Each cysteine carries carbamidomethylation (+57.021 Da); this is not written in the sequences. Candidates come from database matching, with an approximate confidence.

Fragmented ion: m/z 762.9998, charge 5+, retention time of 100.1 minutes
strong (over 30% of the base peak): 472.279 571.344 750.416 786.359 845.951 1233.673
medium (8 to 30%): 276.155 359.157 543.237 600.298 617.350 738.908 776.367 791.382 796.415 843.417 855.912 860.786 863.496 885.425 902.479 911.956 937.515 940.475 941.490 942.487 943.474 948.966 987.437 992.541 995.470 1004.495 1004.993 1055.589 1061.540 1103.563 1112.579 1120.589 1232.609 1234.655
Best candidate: KDPSTAADVFSLPHDQLGQLVDSGVIQEIPQKYSK
Match confidence: 90%
Mods: none
Formula: C169H268N44O56
Monoisotopic mass: 3809.9476 Da
Matched intensity: 57%
Bond coverage: 16 of 34
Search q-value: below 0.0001
Protein match: Maltose/maltodextrin ABC transporter, sugar-binding protein MalX (malX, Q8DT28)
Residues: 82-116
Order not fixed by the main ion series: K1-A6, A7-D8, F10-L12, P13-D15, Q16-L17, S23-V25, P30-K35
Annotated peaks:
- 359.157: TAAD internal
- 543.237: PSTAAD internal
- 600.298: b6
- 617.350: y10 2+
- 738.908: y13 2+
- 750.416: y6
- 786.359: b8
- 791.382: b15 2+
- 796.415: y14 2+
- 845.951: y15 2+
- 863.496: y7
- 885.425: b9
- 902.479: y16 2+
- 911.956: b17 2+
- 940.475: b18 2+
- 992.541: y8
- 995.470: b19-H2O 2+
- 1004.495: b19 2+
- 1103.563: y9-NH3
- 1120.589: y9
- 1232.609: b12
- 1233.673: y10

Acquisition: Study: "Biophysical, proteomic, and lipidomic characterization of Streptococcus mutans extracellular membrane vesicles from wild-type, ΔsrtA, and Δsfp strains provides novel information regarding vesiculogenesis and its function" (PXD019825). Species sampled: Streptococcus mutans serotype C. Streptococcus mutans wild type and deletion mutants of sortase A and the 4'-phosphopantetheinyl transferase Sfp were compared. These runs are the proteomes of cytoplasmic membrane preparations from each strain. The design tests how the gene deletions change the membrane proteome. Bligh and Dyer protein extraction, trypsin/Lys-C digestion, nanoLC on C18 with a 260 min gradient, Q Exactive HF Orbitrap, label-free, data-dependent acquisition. Recorded for this sample: material: cytoplasmic membrane; medium: Terleckyj defined medium; genotype: srtA deletion. The protease here was trypsin. These spectra were measured on Q Exactive HF.